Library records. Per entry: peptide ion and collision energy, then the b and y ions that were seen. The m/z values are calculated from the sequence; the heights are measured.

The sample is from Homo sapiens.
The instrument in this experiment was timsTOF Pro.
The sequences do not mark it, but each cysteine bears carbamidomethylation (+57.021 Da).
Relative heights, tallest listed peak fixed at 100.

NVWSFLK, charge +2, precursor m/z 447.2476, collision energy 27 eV
400.20 77 b3
407.27 50 y3
494.30 53 y4
680.38 100 y5
779.45 63 y6

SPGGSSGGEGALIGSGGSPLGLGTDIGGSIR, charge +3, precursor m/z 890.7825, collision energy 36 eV
473.20 43 b6
489.28 26 y5
602.36 23 y6
628.35 36 y13 2+
716.28 40 b9
717.39 21 y7
772.41 29 y17 2+
800.92 100 y18 2+
818.44 20 y8
844.34 10 b11
875.46 52 y9
957.43 33 b12
988.54 20 y10
1042.55 37 y23 2+
1045.56 29 y11
1070.51 11 b13
1214.56 39 b15
1255.70 8 y13
1271.59 23 b16
1415.64 23 b18

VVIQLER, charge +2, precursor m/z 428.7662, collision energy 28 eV
417.25 23 y3
545.30 31 y4
553.37 30 b5
658.39 100 y5
757.46 34 y6

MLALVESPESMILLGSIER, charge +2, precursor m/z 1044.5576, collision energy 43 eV
316.17 80 b3
429.25 58 b4
504.28 59 y4
528.32 74 b5
561.30 82 y5
657.36 100 b6
674.38 76 y6
744.40 79 b7
787.47 78 y7
900.55 67 y8
1247.67 76 y11
1301.65 30 b12
1344.72 99 y12
1560.79 46 y14

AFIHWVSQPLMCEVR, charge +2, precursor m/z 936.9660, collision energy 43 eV
469.26 71 b4
655.34 61 b5
694.30 61 y5
754.40 43 b6
807.39 47 y6
841.44 81 b7
904.44 65 y7
969.49 64 b8
1032.50 100 y8
1119.53 83 y9
1179.63 37 b10
1218.60 40 y10
1404.68 50 y11

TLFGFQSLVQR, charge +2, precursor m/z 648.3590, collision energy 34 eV
303.18 71 y2
362.21 87 b3
402.25 60 y3
566.30 55 b5
602.36 47 y5
730.42 85 y6
877.49 16 y7
894.47 39 b8
934.51 46 y8
1081.58 100 y9

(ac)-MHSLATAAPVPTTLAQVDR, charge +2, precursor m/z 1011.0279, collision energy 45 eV
398.15 26 b3
511.23 39 b4
582.27 69 b5
683.32 60 b6
754.36 100 b7
825.39 41 b8
1000.54 47 y9
1196.66 74 y11
1267.70 14 y12
1338.74 37 y13

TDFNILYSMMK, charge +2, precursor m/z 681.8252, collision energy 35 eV
278.15 100 y2
364.15 64 b3
409.19 78 y3
478.19 66 b4
496.23 74 y4
591.28 78 b5
659.29 75 y5
772.37 62 y6
885.46 56 y7
999.50 62 y8
1146.57 64 y9

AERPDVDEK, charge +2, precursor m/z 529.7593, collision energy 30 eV
276.16 64 y2
357.19 44 b3
490.25 44 y4
569.27 45 b5
668.34 22 b6
702.33 33 y6
783.36 100 b7
912.41 36 b8

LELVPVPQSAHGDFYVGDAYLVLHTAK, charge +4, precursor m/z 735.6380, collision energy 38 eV
243.13 57 b2
319.20 30 y3
356.22 100 b3
455.29 15 b4
456.26 79 y4
472.78 23 y8 2+
552.34 14 b5
565.81 19 y10 2+
569.34 47 y5
594.32 20 y11 2+
643.86 17 y12 2+
651.41 7 b6
668.41 59 y6
781.49 74 y7
884.95 18 y16 2+
944.56 28 y8
953.48 17 y17 2+
989.00 27 y18 2+
1015.59 20 y9
1032.51 28 y19 2+
1080.03 15 b20 2+
1096.54 15 y20 2+
1130.62 18 y10
1136.57 39 b21 2+
1145.07 47 y21 2+
1187.64 47 y11
1194.60 16 y22 2+
1243.13 26 y23 2+
1286.71 21 y12
1449.77 6 y13